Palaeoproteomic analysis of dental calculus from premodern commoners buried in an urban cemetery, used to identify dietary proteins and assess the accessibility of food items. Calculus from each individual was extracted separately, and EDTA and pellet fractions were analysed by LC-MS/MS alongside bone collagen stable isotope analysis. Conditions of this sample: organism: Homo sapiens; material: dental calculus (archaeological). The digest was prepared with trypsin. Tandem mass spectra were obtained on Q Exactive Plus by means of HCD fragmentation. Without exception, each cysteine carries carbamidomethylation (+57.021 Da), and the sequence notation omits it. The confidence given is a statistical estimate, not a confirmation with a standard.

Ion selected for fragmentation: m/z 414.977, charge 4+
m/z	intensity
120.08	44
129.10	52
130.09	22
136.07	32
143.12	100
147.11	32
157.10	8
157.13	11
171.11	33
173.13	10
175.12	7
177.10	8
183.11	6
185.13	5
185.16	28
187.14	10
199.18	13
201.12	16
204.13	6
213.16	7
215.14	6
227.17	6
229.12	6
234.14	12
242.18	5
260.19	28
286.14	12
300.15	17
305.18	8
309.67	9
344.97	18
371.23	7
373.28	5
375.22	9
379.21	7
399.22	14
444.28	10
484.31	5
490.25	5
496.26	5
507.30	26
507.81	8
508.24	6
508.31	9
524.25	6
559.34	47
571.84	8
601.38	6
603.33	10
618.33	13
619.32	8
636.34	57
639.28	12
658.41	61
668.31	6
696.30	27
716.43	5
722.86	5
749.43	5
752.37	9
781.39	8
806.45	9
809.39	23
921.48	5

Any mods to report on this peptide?
No, none.

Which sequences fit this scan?
VLGRFYDGIEFRGK
Confidence: 99%

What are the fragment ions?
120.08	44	Imm-F
129.10	52	y1-H2O+
130.09	22	y1-NH3+
136.07	32	Imm-Y
143.12	100	none
147.11	32	y1+
157.10	8	none
157.13	11	none
171.11	33	none
173.13	10	none
175.12	7	none
177.10	8	none
183.11	6	none
185.13	5	none
185.16	28	a2+
187.14	10	none
199.18	13	none
201.12	16	none
204.13	6	y2+
213.16	7	b2+
215.14	6	none
227.17	6	none
229.12	6	none
234.14	12	none
242.18	5	a3+
260.19	28	none
286.14	12	internal-DGI
300.15	17	internal-GIE
305.18	8	none
309.67	9	y5-H2O++
344.97	18	none
371.23	7	none
373.28	5	none
375.22	9	y6++
379.21	7	none
399.22	14	none
444.28	10	none
484.31	5	none
490.25	5	none
496.26	5	none
507.30	26	y4+
507.81	8	none
508.24	6	none
508.31	9	none
524.25	6	none
559.34	47	none
571.84	8	none
601.38	6	none
603.33	10	none
618.33	13	y5-H2O+
619.32	8	y5-NH3+
636.34	57	y5+
639.28	12	none
658.41	61	none
668.31	6	none
696.30	27	none
716.43	5	none
722.86	5	y12++
749.43	5	y6+
752.37	9	none
781.39	8	none
806.45	9	y7+
809.39	23	none
921.48	5	y8+

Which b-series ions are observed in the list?
b2.